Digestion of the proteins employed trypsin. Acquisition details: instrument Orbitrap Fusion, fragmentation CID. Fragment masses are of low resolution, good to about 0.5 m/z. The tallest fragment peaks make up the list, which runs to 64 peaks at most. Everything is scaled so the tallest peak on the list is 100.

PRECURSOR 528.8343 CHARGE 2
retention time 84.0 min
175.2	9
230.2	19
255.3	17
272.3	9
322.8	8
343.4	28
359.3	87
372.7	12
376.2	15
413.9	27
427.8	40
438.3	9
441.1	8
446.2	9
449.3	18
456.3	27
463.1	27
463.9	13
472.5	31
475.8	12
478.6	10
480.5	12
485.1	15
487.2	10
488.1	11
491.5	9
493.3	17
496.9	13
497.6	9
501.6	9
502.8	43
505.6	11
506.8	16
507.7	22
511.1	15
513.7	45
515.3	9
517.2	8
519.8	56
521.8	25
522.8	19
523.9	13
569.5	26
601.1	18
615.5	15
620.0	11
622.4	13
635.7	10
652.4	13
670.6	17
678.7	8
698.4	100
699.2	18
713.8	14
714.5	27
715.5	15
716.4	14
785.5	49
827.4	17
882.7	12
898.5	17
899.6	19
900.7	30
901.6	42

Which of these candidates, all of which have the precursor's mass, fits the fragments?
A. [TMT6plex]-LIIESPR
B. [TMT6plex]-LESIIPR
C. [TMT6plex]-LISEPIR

Option A, [TMT6plex]-LIIESPR. Matched fragment ions of the b and y series: 12 for A, 7 for B and 6 for C.

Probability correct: 99%
Fragment matches: 175.2 [y1] | 272.3 [y2] | 343.4 [b1] | 359.3 [y3] | 438.3 [b2-H2O] | 456.3 [b2] | 488.1 [y4] | 519.8 [prec-H2O 2+] | 569.5 [b3] | 698.4 [b4] | 699.2 [b4 isotope] | 714.5 [y6] | 715.5 [y6 isotope] | 785.5 [b5] | 882.7 [b6]